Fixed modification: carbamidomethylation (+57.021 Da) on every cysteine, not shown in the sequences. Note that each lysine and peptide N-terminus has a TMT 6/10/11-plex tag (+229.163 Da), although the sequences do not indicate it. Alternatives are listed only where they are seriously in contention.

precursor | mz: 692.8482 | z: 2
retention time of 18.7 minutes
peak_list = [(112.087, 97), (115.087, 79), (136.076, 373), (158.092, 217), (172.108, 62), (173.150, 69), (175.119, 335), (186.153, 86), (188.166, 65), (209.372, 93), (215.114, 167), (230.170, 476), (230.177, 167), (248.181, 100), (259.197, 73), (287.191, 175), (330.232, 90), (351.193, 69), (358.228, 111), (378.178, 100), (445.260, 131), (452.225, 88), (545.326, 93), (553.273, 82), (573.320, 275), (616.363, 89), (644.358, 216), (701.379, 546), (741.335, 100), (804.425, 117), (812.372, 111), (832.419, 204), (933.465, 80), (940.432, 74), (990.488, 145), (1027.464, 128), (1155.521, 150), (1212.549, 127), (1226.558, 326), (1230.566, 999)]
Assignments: 175.119 = y1 +R, 452.225 = y4 +GYG, 553.273 = y5 +T, 741.335 = y7 +GM, 812.372 = y8 +A, 940.432 = y9 +Q, 1027.464 = y10 +S, 287.191 = b1 +G, 358.228 = b2 +A, 445.260 = b3 +S, 573.320 = b4 +Q, 644.358 = b5 +A, 701.379 = b6 +G, 832.419 = b7 +M, 933.465 = b8 +T, 990.488 = b9 +G, 158.092 = y1-NH3, 215.114 = y2-NH3, 378.178 = y3-NH3, 259.197 = a1, 330.232 = a2, 545.326 = a4, 616.363 = a5, 804.425 = a7, 112.087 = immonium R-NH3, 136.076 = immonium Y, 230.170 = whole tag
Proposed peptides:
  GASQAGMTGYGR: almost certain, 99%
Elemental formula: C54[13C]4H94N17[15N]O19S
Intensity explained: 66%
Backbone bonds with an ion: 10 of 11
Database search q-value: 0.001
Neutral mass: 1383.682 Da

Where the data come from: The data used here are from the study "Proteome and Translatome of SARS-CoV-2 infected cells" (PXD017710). Origin (species): Homo sapiens. Experimental condition: run type: fraction series; material: cells; fraction: 4. Digest: trypsin. Fragmentation was carried out by HCD, with Q Exactive HF as the instrument.